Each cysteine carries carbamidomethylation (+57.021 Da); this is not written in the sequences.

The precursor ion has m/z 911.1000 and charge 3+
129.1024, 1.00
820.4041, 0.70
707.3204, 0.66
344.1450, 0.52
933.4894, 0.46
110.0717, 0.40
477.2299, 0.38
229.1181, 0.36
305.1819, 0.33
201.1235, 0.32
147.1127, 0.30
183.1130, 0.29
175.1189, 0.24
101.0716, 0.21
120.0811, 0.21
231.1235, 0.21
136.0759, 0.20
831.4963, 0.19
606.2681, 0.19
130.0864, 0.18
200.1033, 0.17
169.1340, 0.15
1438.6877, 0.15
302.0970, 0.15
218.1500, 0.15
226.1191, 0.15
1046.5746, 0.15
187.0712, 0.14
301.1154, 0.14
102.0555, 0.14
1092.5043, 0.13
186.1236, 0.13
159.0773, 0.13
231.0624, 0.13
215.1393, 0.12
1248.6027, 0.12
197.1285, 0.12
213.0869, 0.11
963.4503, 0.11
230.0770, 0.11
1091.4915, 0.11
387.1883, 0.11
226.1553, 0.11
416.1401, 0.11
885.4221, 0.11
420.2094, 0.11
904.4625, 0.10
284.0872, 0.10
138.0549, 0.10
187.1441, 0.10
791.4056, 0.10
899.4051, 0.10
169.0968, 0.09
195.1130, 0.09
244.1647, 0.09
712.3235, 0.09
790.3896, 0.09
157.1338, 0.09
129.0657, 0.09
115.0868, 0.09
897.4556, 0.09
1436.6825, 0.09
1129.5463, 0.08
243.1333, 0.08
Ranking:
- LDDANDAGGKHSLECTLILTEGDSAK as its M+1 isotope (confidence 90%)
Mods: only the fixed ones | Monoisotopic mass: 2729.2814 Da | Intensity explained: 68% | Backbone bonds with an ion: 14 of 25 | Organism: Homo sapiens | Stretches of unproven order: L1-D2, A4-L13, C15-T16
Fragment assignments:
129.1024, 1.00 y1-18
820.4041, 0.70 y8
707.3204, 0.66 y7
344.1450, 0.52 b3
933.4894, 0.46 y9
110.0717, 0.40 immonium H
477.2299, 0.38 y5
229.1181, 0.36 b2
305.1819, 0.33 y3
201.1235, 0.32 a2
147.1127, 0.30 y1
183.1130, 0.29 ?
175.1189, 0.24 ?
101.0716, 0.21 int AG-28
120.0811, 0.21 ?
231.1235, 0.21 ?
136.0759, 0.20 ?
831.4963, 0.19 ?
606.2681, 0.19 y6
130.0864, 0.18 y1-17
200.1033, 0.17 ?
169.1340, 0.15 ?
1438.6877, 0.15 ?
302.0970, 0.15 int DDA
218.1500, 0.15 y2
226.1191, 0.15 ?
1046.5746, 0.15 y10
187.0712, 0.14 int DA
301.1154, 0.14 int DAN
102.0555, 0.14 immonium E
1092.5043, 0.13 ?
186.1236, 0.13 int GK
159.0773, 0.13 int SA
231.0624, 0.13 int DD
215.1393, 0.12 int TL
1248.6027, 0.12 ?
197.1285, 0.12 int TL-18
213.0869, 0.11 ?
963.4503, 0.11 ?
230.0770, 0.11 int ND
1091.4915, 0.11 ?
387.1883, 0.11 ?
226.1553, 0.11 ?
416.1401, 0.11 int DDAN
885.4221, 0.11 ?
420.2094, 0.11 y4
904.4625, 0.10 ?
284.0872, 0.10 ?
138.0549, 0.10 ?
187.1441, 0.10 int TL-28
791.4056, 0.10 ?
899.4051, 0.10 b17(2+)
169.0968, 0.09 ?
195.1130, 0.09 ?
244.1647, 0.09 ?
712.3235, 0.09 b14(2+)
790.3896, 0.09 ?
157.1338, 0.09 ?
129.0657, 0.09 int AG
115.0868, 0.09 ?
897.4556, 0.09 ?
1436.6825, 0.09 y13
1129.5463, 0.08 ?
243.1333, 0.08 int LE

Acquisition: Organism: Homo sapiens. Digest: trypsin. The technique used to fragment the peptides was HCD.